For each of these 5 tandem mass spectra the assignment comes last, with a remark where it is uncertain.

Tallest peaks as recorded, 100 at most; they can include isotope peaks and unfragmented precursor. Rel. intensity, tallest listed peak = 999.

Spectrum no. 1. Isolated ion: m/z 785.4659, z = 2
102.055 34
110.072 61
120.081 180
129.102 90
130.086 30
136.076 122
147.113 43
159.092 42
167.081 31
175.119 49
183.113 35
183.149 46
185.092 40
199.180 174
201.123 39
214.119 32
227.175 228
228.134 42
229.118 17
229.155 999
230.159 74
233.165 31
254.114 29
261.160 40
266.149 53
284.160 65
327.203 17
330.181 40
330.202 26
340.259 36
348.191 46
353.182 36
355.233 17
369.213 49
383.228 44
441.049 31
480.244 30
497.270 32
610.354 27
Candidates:
1) LLLFSPSVVNLGTPL: tentative
Measured neutral mass: 1568.917 Da
Assigned peaks:
120.08 → imm F
167.08 → int. SP-H2O
185.09 → int. SP
199.18 → a2+
214.12 → int. VN
227.18 → b2+
228.13 → int. NL
229.16 → y2+
230.16 → y2+ iso1
233.17 → int. LF-CO
261.16 → int. LF
266.15 → int. PSV-H2O
284.16 → int. PSV
327.20 → int. VNL
330.18 → int. LFS-H2O
330.20 → y3+
340.26 → b3+
348.19 → int. LFS
369.21 → y4-H2O+
383.23 → int. PSVV
497.27 → int. PSVVN
610.35 → int. PSVVNL

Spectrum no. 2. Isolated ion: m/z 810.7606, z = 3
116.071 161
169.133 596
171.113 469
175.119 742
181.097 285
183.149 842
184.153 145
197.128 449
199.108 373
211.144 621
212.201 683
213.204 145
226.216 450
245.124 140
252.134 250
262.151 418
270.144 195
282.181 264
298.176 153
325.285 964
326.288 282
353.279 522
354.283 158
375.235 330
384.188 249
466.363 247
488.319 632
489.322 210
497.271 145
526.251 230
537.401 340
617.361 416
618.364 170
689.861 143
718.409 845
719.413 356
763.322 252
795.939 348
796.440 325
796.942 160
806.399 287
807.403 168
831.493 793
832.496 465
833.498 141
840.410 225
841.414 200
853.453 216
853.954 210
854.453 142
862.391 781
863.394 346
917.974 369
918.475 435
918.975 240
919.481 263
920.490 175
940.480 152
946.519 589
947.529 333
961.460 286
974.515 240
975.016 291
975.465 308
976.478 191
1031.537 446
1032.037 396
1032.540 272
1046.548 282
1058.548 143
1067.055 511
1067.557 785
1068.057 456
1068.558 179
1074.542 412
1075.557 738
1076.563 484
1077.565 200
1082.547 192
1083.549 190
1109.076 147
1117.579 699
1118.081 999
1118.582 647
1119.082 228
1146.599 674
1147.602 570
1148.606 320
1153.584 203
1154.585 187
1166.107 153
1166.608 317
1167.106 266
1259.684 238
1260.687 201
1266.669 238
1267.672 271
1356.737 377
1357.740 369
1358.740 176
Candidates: none found
Measured neutral mass: 2429.260 Da

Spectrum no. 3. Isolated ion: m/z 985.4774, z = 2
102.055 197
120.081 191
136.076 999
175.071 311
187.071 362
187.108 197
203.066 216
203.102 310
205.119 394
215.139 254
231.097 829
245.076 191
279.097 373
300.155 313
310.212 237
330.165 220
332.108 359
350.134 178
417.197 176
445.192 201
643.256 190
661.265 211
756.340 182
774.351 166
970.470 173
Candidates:
1) TEVSDEILTILGEYDSSV: fairly confident
Backbone bonds with an ion: 6 of 17 | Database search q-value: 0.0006 | Measured neutral mass: 1968.940 Da | Termini: one end was not made by the enzyme
Assigned peaks:
102.06 → imm E
136.08 → imm Y
175.07 → int. SS
187.07 → int. GE
187.11 → y2-H2O+
203.07 → int. SD
203.10 → a2+
205.12 → y2+
215.14 → int. LT
231.10 → b2+
245.08 → int. DE
279.10 → int. YD
300.16 → int. LGE
330.17 → b3+
332.11 → int. SDE
350.13 → int. GEY
417.20 → b4+
445.19 → int. SDEI
643.26 → b6-H2O+
661.27 → b6+
756.34 → b7-H2O+
774.35 → b7+
970.47 → b9-H2O+

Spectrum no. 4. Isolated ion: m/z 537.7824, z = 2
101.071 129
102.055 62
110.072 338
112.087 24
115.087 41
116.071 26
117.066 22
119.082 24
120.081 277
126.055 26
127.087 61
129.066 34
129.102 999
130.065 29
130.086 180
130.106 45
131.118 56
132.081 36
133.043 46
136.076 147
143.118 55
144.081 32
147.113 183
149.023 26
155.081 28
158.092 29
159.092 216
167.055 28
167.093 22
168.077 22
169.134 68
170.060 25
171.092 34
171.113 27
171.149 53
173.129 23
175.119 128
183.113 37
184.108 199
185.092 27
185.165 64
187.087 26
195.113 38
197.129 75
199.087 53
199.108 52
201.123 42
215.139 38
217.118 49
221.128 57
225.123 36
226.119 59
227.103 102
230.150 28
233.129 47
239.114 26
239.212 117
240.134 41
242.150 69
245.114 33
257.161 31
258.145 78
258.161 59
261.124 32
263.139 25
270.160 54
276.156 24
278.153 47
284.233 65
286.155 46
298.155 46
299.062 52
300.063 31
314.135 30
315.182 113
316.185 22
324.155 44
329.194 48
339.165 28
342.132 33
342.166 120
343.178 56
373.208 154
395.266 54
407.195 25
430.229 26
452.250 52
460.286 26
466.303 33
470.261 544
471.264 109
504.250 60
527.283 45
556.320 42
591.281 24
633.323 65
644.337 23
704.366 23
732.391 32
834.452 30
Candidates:
1) (cam)-VWVYPPEK: leaning
Measured neutral mass: 1073.550 Da
Assigned peaks:
102.06 → imm E
129.10 → a1+
130.09 → y1-NH3+
130.11 → a1+ iso1
136.08 → imm Y
147.11 → y1+
159.09 → imm W
258.15 → y2-H2O+
276.16 → y2+
315.18 → a2+
316.19 → a2+ iso1
324.16 → int. PPE
343.18 → b2+
373.21 → y3+
452.25 → y4-H2O+
470.26 → y4+
471.26 → y4+ iso1
633.32 → y5+
732.39 → y6+

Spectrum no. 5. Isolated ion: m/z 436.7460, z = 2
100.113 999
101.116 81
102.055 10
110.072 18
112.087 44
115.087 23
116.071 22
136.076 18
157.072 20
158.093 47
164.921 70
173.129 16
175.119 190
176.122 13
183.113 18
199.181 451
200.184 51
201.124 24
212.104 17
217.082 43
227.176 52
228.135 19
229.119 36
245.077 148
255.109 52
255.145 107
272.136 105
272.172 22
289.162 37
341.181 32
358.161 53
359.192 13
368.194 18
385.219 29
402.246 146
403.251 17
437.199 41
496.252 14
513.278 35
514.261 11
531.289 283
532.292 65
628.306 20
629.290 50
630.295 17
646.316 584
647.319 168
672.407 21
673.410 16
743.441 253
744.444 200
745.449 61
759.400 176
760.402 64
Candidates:
1) LLDELNR: confident
Backbone bonds with an ion: 6 of 6 | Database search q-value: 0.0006 | Measured neutral mass: 871.477 Da
Assigned peaks:
102.06 → imm E
112.09 → imm R-NH3
158.09 → y1-NH3+
175.12 → y1+
176.12 → y1+ iso1
199.18 → a2+
200.18 → a2+ iso1
201.12 → int. LD-CO
217.08 → int. DE-CO
227.18 → b2+
228.14 → int. LN
229.12 → int. LD
245.08 → int. DE
272.14 → y2-NH3+
289.16 → y2+
358.16 → int. LDE
385.22 → y3-NH3+
402.25 → y3+
403.25 → y3+ iso1
513.28 → y4-H2O+
514.26 → y4-NH3+
531.29 → y4+
532.29 → y4+ iso1
628.31 → y5-H2O+
629.29 → y5-NH3+
630.30 → y5-NH3+ iso1
646.32 → y5+
647.32 → y5+ iso1
759.40 → y6+
760.40 → y6+ iso1

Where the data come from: The sample comes from Rattus norvegicus. Protein cleavage by trypsin.